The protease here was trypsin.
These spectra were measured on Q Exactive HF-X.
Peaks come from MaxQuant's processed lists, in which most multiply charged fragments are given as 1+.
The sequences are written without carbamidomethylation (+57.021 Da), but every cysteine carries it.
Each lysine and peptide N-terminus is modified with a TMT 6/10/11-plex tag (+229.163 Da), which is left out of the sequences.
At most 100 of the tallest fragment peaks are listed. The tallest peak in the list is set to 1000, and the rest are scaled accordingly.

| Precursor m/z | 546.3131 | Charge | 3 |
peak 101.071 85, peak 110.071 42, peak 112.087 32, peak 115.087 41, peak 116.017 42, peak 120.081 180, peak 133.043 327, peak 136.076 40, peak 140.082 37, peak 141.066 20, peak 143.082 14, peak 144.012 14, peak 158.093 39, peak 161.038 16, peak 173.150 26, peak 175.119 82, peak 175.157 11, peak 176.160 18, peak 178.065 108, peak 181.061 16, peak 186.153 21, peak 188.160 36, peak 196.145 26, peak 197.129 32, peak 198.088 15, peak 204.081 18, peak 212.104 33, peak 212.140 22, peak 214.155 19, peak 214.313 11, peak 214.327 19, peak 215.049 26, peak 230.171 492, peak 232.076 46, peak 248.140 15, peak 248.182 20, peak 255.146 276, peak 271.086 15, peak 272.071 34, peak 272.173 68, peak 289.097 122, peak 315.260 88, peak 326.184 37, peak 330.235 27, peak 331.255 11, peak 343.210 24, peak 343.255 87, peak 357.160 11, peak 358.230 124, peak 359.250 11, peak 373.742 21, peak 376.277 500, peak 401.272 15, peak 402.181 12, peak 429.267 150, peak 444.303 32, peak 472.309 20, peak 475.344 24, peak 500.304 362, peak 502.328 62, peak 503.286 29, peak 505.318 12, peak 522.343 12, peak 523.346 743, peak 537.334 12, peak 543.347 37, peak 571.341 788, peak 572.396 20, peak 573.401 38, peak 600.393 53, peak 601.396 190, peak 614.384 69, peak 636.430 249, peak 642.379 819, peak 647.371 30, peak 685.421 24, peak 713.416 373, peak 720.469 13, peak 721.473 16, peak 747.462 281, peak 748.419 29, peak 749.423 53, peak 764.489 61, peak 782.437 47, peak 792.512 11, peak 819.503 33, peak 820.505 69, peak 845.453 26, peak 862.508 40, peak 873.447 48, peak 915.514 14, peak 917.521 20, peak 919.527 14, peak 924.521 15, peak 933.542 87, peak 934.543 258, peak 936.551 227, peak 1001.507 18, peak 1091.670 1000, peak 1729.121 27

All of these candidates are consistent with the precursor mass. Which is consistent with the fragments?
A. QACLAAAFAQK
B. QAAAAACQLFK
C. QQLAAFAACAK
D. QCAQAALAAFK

Select B (QAAAAACQLFK). Matched ions (b and y): 3 for A, 13 for B, 3 for C and 3 for D.

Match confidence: 0.99
Matched peaks: imm(Q) = 101.071; internal-AA-CO = 115.087; imm(F) = 120.081; imm(C(cam)) = 133.043; internal-AA = 143.082; internal-AC-CO = 204.081; tag ion = 230.171; internal-AC = 232.076; internal-CQ = 289.097; a1 = 330.235; b1 = 358.230; y1-NH3 = 359.250; y1 = 376.277; a2 = 401.272; internal-CQL = 402.181; b2 = 429.267; a3 = 472.309; b3 = 500.304; y2 = 523.346; a4 = 543.347; b4 = 571.341; a5 = 614.384; y3 = 636.430; b5 = 642.379; a6 = 685.421; b6 = 713.416; y4-NH3 = 747.462; y4 = 764.489; a7 = 845.453; b7 = 873.447; y5 = 924.521; b8 = 1001.507